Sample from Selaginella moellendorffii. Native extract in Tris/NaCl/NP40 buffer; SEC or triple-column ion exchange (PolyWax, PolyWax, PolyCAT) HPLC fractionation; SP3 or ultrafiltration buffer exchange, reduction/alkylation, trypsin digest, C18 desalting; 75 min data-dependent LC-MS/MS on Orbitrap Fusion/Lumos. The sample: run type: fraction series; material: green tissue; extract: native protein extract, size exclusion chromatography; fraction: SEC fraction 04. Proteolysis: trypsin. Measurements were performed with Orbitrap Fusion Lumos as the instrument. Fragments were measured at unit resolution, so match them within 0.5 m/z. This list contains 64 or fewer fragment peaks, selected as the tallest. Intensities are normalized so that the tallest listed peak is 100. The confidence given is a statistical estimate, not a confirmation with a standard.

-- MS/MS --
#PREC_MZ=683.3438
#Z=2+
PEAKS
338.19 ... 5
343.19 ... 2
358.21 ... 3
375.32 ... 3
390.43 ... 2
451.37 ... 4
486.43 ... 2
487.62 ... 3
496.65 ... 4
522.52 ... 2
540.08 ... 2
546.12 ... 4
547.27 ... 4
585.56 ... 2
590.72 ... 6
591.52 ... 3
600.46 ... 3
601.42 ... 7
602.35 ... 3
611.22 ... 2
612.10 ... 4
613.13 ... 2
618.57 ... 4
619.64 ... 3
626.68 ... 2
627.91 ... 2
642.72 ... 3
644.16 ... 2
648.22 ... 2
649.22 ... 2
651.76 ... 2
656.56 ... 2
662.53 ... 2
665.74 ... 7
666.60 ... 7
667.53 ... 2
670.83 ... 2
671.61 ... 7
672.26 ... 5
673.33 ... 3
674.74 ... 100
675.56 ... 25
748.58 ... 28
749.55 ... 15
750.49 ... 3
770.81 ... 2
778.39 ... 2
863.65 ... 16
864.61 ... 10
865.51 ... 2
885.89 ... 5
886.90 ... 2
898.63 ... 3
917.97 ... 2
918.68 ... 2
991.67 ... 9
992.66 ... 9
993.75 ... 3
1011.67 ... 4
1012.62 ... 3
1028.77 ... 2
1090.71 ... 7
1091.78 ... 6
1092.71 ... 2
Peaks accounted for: y3 +LYR = 451.37 | y6 +PEA = 748.58 | y7 +D = 863.65 | y8 +Q = 991.67 | y9 +V = 1090.71 | b3 +QFV = 375.32 | b5 +QD = 618.57 | b3-NH3 = 358.21 | b5-H2O = 600.46 | b5-NH3 = 601.42 | b8-NH3 = 898.63 | b9-NH3 = 1011.67 | p-H2O++ = 674.74 | y6 13C = 749.55 | y7 13C = 864.61 | b9-NH3 13C = 1012.62 | y9 13C = 1091.78
Proposed sequence: QFVQDPEALYR, 0.99
Modifications: none
Formula: C62H92N16O19
Theoretical neutral mass: 1364.6725 Da
Precursor mass error: +0.4 ppm
Backbone bonds with an ion: 5 of 10
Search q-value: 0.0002
Protein: Alpha-1,3-mannosyl-glycoprotein 2-beta-N-acetylglucosaminyltransferase (GntI, D8S8W9)
Observed mass: 1364.673 Da